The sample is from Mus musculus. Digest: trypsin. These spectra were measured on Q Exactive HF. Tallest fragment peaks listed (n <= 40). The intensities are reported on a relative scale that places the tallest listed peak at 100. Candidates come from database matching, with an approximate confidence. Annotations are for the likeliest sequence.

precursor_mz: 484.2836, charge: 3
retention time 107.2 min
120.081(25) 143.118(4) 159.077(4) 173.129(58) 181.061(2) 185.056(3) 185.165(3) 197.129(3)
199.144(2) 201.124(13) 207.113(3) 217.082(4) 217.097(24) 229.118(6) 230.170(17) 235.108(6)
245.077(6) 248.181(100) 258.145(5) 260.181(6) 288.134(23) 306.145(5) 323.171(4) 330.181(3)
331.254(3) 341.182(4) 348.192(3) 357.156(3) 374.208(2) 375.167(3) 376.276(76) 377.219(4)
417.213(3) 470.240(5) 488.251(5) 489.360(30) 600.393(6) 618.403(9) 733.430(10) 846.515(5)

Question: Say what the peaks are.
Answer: 376.28 y1+ +K[TMT6plex] | 489.36 y2+ +L | 618.40 y3+ +E | 733.43 y4+ +D | 846.52 y5+ +L | 201.12 b2+ +SI | 348.19 b3+ +F | 600.39 y3-H2O+ | 330.18 b3-H2O+ | 417.21 b4-H2O+ | 488.25 b5-H2O+ | 173.13 a2+ | 159.08 int SA | 207.11 int FS-CO | 217.08 int DE-CO | 217.10 int FS-H2O | 229.12 int LD | 235.11 int FS | 245.08 int DE | 258.15 int SAV | 288.13 int FSA-H2O | 306.15 int FSA | 120.08 immonium F | 230.17 tag ion

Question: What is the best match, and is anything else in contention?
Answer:
1. SIFSAVLDELK[TMT6plex] 99%